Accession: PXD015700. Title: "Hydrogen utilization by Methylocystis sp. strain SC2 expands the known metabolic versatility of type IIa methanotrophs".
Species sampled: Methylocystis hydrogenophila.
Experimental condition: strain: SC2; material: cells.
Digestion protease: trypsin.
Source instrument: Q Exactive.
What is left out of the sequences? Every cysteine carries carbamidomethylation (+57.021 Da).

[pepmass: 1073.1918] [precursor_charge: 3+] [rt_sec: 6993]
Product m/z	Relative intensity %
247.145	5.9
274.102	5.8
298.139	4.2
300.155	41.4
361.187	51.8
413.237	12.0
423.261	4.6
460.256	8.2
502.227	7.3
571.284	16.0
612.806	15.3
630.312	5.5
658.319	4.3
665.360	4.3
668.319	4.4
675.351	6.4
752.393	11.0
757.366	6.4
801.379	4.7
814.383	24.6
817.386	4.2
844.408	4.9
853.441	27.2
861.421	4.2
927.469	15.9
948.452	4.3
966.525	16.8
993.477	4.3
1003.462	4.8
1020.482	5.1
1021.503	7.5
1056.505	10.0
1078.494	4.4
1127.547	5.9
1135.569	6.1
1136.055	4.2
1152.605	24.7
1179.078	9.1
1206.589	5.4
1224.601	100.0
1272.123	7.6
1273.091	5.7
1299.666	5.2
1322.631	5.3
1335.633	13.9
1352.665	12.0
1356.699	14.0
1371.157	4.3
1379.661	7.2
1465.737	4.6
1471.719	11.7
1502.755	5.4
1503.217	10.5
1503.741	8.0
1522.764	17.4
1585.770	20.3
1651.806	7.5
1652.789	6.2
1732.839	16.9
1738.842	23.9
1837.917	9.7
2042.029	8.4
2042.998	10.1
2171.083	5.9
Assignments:
int(VF)	247.145
int(SEG)	274.102
int(PAE)	298.139
int(EGL)	300.155
b3	361.187
b4	460.256
int(WSVE)	502.227
y5	571.284
y11 2+	612.806
b6-NH3	658.319
y12-NH3 2+	668.319
b6	675.351
y6	757.366
y7	814.383
b7-NH3	844.408
b7	861.421
y8	927.469
b8	948.452
y19 2+	1021.503
y9	1056.505
y10	1127.547
y21 2+	1135.569
y22 2+	1179.078
y11-H2O	1206.589
y11	1224.601
y23 2+	1272.123
y24 2+	1322.631
y12-NH3	1335.633
y12	1352.665
y25-NH3 2+	1371.157
y25 2+	1379.661
y13	1465.737
b27 2+	1471.719
y27 2+	1502.755
y14	1522.764
y15	1651.806
y16	1738.842
y17	1837.917
y19	2042.029
y20	2171.083
Candidate sequences:
1) NVFVNTWSVEGFVSEGLQPAELGWGTHEK, near certain, 99%
Mods: none
Theoretical neutral mass: 3216.5516 Da
Precursor mass error: +0.6 ppm
Intensity explained: 69%
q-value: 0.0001
Order not shown by the fragments: N1-V2, G11-F12, G25-H27, E28-K29